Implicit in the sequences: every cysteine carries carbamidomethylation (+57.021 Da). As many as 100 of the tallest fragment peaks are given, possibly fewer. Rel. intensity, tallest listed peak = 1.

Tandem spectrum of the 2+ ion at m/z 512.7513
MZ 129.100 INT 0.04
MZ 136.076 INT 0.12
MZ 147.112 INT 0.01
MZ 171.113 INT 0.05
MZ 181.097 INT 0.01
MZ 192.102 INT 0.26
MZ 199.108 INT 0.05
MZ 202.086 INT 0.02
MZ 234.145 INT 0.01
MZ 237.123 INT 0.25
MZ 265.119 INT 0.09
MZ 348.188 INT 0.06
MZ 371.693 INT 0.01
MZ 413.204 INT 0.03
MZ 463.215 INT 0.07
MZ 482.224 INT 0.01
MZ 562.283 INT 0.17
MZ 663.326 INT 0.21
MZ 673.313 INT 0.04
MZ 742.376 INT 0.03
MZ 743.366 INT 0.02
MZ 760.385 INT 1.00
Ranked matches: {"YTPTVDNSK": "99%"}
Precursor mass error: +0.7 ppm | Explained intensity: 85% | Bond coverage: 7 of 8 | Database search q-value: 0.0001 | Measured neutral mass: 1023.488 Da | Residues the ladder does not order: Y1-T2
Peak identities: [(136.076, "Imm-Y"), (147.112, "y1"), (171.113, "int(TP-28)"), (181.097, "int(TP-18)"), (199.108, "int(TP)"), (234.145, "y2"), (237.123, "a2"), (265.119, "b2"), (348.188, "y3"), (371.693, "y7-18^2+"), (413.204, "int(PTVD)"), (463.215, "b4"), (562.283, "b5"), (663.326, "y6"), (742.376, "y7-18"), (743.366, "y7-17"), (760.385, "y7")]

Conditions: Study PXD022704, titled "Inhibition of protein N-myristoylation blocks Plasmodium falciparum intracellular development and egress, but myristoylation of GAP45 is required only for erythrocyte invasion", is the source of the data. Taxonomy: Plasmodium falciparum 3D7. Conditions of this sample: strain: 3D7; material: schizont-stage parasites (saponin-lysed infected erythrocytes); treatment: vehicle (DMSO); time: 11 hours labelling, 34 to 45 hours post-invasion; medium: RPMI 1640 with Albumax II; extract: YnMyr-labelled proteins, neutravidin enriched. Digestion protease: trypsin. Measurements were performed with Q Exactive as the instrument.